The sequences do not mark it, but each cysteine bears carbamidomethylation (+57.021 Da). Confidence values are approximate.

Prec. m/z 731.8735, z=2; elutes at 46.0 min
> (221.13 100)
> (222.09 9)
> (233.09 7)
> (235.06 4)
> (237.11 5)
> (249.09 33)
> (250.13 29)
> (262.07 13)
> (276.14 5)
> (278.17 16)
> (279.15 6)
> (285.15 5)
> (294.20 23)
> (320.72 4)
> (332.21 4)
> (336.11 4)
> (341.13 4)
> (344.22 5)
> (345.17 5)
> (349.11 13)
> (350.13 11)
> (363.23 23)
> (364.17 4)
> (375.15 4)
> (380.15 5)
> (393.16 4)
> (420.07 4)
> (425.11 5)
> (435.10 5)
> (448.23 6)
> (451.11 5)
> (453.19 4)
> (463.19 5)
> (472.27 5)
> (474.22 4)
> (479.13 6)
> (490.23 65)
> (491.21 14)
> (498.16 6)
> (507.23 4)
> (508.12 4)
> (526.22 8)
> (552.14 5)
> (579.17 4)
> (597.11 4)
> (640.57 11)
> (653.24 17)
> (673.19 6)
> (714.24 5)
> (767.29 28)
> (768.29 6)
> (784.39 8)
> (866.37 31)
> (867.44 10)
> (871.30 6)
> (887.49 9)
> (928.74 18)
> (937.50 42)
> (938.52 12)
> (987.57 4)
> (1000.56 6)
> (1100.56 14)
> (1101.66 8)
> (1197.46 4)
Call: TFNYAVNYPVFK - 99%
Formula: C72H99N15O18 | Protein: Peptidoglycan-N-acetylmuramic acid deacetylase PdaC (pdaC, O34798) | Location: 59-70 | Taxon: Bacillus subtilis | Neutral mass: 1461.732 Da | Stretches of unproven order: T1-F2, F11-K12
Matched peaks:
- 221.13: a2
- 249.09: b2
- 276.14: y2-H2O
- 294.20: y2
- 363.23: b3
- 364.17: b3 isotope
- 393.16: y3
- 472.27: y4-H2O
- 490.23: y4
- 491.21: y4 isotope
- 498.16: a4
- 508.12: b4-H2O
- 526.22: b4
- 579.17: b5-H2O
- 597.11: b5
- 653.24: y5
- 767.29: y6
- 768.29: y6 isotope
- 866.37: y7
- 867.44: y7 isotope
- 937.50: y8
- 938.52: y8 isotope
- 1100.56: y9
- 1101.66: y9 isotope

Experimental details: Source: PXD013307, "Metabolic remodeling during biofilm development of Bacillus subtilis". The sample is from Bacillus subtilis subsp. subtilis NCIB 3610 = ATCC 6051 = DSM 10. Recorded for this sample: strain: NCIB 3610; material: pellicle biofilm cells; time: 28 h. Protease: trypsin. Peptides were fragmented with HCD. Fragment tolerance: 0.5 m/z.